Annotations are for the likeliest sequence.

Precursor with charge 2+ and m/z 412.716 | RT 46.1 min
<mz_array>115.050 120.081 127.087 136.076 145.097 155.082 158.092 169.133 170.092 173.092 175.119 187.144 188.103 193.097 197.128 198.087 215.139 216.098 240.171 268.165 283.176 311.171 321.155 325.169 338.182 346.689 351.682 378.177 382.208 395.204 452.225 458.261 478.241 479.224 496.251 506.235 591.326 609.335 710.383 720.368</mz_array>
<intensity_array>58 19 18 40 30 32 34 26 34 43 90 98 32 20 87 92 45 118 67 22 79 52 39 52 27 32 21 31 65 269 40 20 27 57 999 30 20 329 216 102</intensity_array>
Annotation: 115.05 [b1+], 136.08 [immonium Y], 158.09 [y1-NH3+], 175.12 [y1+], 187.14 [int TI-CO], 188.10 [a2+], 197.13 [int TI-H2O], 198.09 [b2-H2O+], 215.14 [int TI], 216.10 [b2+], 311.17 [b3-H2O+], 321.16 [y2-NH3+], 338.18 [y2+], 346.69 [y6-H2O++], 378.18 [y3-NH3+], 395.20 [y3+], 478.24 [y4-H2O+], 479.22 [y4-NH3+], 496.25 [y4+], 591.33 [y5-H2O+], 609.34 [y5+], 710.38 [y6+]
Shortlist:
* [Carbamyl]-ATITGYR	90%
Formula: C35H57N11O12
Calculated monoisotopic mass: 823.4188 Da
Bond coverage: 6 of 6
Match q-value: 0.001
Residues whose order the peaks leave open: none

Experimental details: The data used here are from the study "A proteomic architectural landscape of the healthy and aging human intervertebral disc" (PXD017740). Biological source: Homo sapiens. Experimental condition: material: intervertebral disc; extract: 4M guanidine hydrochloride extract, tryptic peptides; fraction: high pH reversed-phase fraction 2. Digestion was done with trypsin. Setup: Orbitrap Fusion Lumos, HCD.